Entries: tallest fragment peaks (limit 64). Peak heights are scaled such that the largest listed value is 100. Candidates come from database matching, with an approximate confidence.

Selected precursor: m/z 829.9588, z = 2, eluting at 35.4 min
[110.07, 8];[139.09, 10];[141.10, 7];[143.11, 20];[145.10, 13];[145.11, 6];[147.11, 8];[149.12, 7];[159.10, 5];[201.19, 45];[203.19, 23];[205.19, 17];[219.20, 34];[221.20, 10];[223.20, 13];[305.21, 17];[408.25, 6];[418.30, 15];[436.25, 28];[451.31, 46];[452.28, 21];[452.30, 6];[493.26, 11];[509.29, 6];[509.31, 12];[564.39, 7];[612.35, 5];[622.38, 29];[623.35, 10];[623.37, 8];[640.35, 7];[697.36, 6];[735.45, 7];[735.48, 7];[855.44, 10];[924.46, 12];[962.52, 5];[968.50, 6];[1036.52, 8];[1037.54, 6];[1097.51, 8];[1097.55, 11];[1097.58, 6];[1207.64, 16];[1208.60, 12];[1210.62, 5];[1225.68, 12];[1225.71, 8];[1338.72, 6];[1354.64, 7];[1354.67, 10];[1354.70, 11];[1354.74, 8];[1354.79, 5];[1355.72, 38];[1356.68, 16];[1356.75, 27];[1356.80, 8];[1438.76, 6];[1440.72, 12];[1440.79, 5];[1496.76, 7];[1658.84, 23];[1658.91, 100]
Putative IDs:
1. (itraq8)-FGLLGEDGDK(itraq8): 99%
Molecular formula: C60[13C]14H119N17[15N]2O23
Precursor mass error: -6.4 ppm
Matched intensity: 32%
Backbone bonds with an ion: 6 of 9
From protein: C4a anaphylatoxin (A0ABI7YU38)
Organism: Felis catus
Observed mass: 1657.903 Da
Residues the ladder does not order: G5-D7, G8-D9
Peak assignments:
[110.07, 8] = unassigned;[139.09, 10] = unassigned;[141.10, 7] = unassigned;[143.11, 20] = unassigned;[145.10, 13] = unassigned;[145.11, 6] = unassigned;[147.11, 8] = unassigned;[149.12, 7] = unassigned;[159.10, 5] = unassigned;[201.19, 45] = unassigned;[203.19, 23] = unassigned;[205.19, 17] = unassigned;[219.20, 34] = unassigned;[221.20, 10] = unassigned;[223.20, 13] = unassigned;[305.21, 17] = cleaved tag;[408.25, 6] = unassigned;[418.30, 15] = unassigned;[436.25, 28] = unassigned;[451.31, 46] = y1;[452.28, 21] = b1;[452.30, 6] = unassigned;[493.26, 11] = unassigned;[509.29, 6] = unassigned;[509.31, 12] = b2;[564.39, 7] = unassigned;[612.35, 5] = unassigned;[622.38, 29] = b3;[623.35, 10] = unassigned;[623.37, 8] = y3;[640.35, 7] = unassigned;[697.36, 6] = unassigned;[735.45, 7] = unassigned;[735.48, 7] = b4;[855.44, 10] = unassigned;[924.46, 12] = y6;[962.52, 5] = unassigned;[968.50, 6] = unassigned;[1036.52, 8] = unassigned;[1037.54, 6] = y7;[1097.51, 8] = unassigned;[1097.55, 11] = unassigned;[1097.58, 6] = unassigned;[1207.64, 16] = y9;[1208.60, 12] = b9;[1210.62, 5] = unassigned;[1225.68, 12] = unassigned;[1225.71, 8] = unassigned;[1338.72, 6] = unassigned;[1354.64, 7] = unassigned;[1354.67, 10] = unassigned;[1354.70, 11] = unassigned;[1354.74, 8] = unassigned;[1354.79, 5] = unassigned;[1355.72, 38] = unassigned;[1356.68, 16] = unassigned;[1356.75, 27] = unassigned;[1356.80, 8] = unassigned;[1438.76, 6] = unassigned;[1440.72, 12] = unassigned;[1440.79, 5] = unassigned;[1496.76, 7] = unassigned;[1658.84, 23] = unassigned;[1658.91, 100] = prec

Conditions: Species of origin: Felis catus. Recorded for this sample: time: 7 days post-infection. Proteolytic enzyme: trypsin. MS used: TripleTOF 5600.